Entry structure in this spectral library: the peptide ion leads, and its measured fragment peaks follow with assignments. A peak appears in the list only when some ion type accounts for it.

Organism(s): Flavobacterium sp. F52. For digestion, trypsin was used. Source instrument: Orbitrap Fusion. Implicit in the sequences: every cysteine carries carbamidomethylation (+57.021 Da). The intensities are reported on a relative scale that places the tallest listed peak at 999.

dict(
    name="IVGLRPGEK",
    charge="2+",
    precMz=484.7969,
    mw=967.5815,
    ions=[(327.213,36,"GLR internal"),(333.176,13,"y3+"),(378.722,14,"y7++"),(412.217,11,"y4-H2O+"),(426.283,37,"VGLR internal"),(428.258,47,"y8++"),(430.228,70,"y4+"),(539.365,26,"b5+"),(586.327,27,"y5+"),(681.404,13,"y6-H2O+"),(699.411,49,"y6+"),(738.421,30,"y7-H2O+"),(739.411,72,"y7-NH3+"),(756.433,999,"y7+"),(794.483,11,"a8+"),(822.478,13,"b8+"),(837.491,10,"y8-H2O+"),(838.479,25,"y8-NH3+"),(855.501,431,"y8+")]
)
Posterior probability: 99%

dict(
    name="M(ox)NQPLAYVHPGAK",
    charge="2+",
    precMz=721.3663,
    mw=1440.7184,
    ions=[(262.085,117,"b2+"),(275.173,130,"y3+"),(372.224,328,"y4+"),(373.115,136,"b3-NH3+"),(390.144,999,"b3+"),(487.198,126,"b4+"),(509.287,113,"y5+"),(544.310,75,"PLAYV internal"),(582.314,402,"y11-NH3++"),(600.283,79,"b5+"),(604.275,79,"b11-NH3++"),(608.347,136,"y6+"),(671.321,119,"b6+"),(681.368,138,"PLAYVH internal"),(712.847,470,"precursor-NH3++"),(771.410,177,"y7+"),(834.373,93,"b7+"),(842.465,86,"y8+"),(955.538,84,"y9+"),(1052.587,825,"y10+"),(1070.510,97,"b9+")]
)
Posterior probability: 99%

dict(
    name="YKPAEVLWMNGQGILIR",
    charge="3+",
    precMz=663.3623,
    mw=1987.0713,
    ions=[(298.141,113,"PAE internal"),(397.207,138,"PAEV internal"),(401.289,230,"y3+"),(494.270,145,"b8++"),(494.770,147,"b8++ 13C"),(501.280,91,"y9++"),(510.289,214,"PAEVL internal"),(514.369,169,"y4+"),(559.788,53,"b9++"),(571.392,999,"y5+"),(585.808,185,"y10-NH3++"),(589.299,213,"b5+"),(594.324,83,"y10++"),(594.822,115,"y10++ 13C"),(616.812,63,"b10++"),(645.318,67,"b11++"),(657.362,133,"precursor-H2O+++"),(657.692,234,"precursor-NH3+++"),(682.422,60,"y6-NH3+"),(688.365,405,"b6+"),(696.366,126,"PAEVLW internal"),(699.451,384,"y6+"),(709.352,50,"b12++"),(729.341,91,"b13-NH3++"),(739.440,68,"y7-NH3+"),(756.471,709,"y7+"),(784.423,93,"b7-NH3+"),(801.450,914,"b7+"),(839.958,97,"y15-H2O++"),(840.454,175,"y15-NH3++"),(848.964,195,"y15++"),(853.490,152,"y8-NH3+"),(870.513,879,"y8+"),(984.528,136,"y9-NH3+"),(987.529,325,"b8+"),(1001.551,320,"y9+")]
)
Posterior probability: 99%

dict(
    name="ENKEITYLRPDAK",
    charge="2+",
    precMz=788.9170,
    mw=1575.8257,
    ions=[(218.152,33,"y2+"),(372.188,92,"b3+"),(483.222,79,"b4-H2O+"),(501.228,228,"b4+"),(586.328,109,"y5+"),(596.294,32,"b5-H2O+"),(614.315,85,"b5+"),(667.372,269,"y11++"),(680.336,95,"b11++"),(699.412,157,"y6+"),(715.356,50,"b6+"),(779.910,999,"precursor-H2O++"),(862.467,87,"y7+"),(945.529,38,"y8-H2O+"),(963.524,152,"y8+"),(1076.608,73,"y9+"),(1129.603,31,"b9-H2O+")]
)
Posterior probability: 99%

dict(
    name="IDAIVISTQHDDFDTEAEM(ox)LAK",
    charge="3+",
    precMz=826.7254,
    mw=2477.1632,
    ions=[(229.120,151,"b2+"),(300.156,482,"b3+"),(385.244,318,"a4+"),(399.223,204,"DAIV internal"),(413.240,228,"b4+"),(478.267,65,"y4+"),(512.307,433,"b5+"),(769.324,77,"y13++"),(833.350,56,"y14++"),(883.880,151,"y15++"),(908.430,55,"y8+"),(927.397,452,"y16++"),(975.435,102,"y17-NH3++"),(983.934,814,"y17++"),(1001.470,207,"y18-CH4SO++"),(1024.457,59,"y18-H2O++"),(1033.472,999,"y18++"),(1090.008,64,"y19++"),(1125.534,237,"y20++"),(1183.049,162,"y21++")]
)
Posterior probability: 99%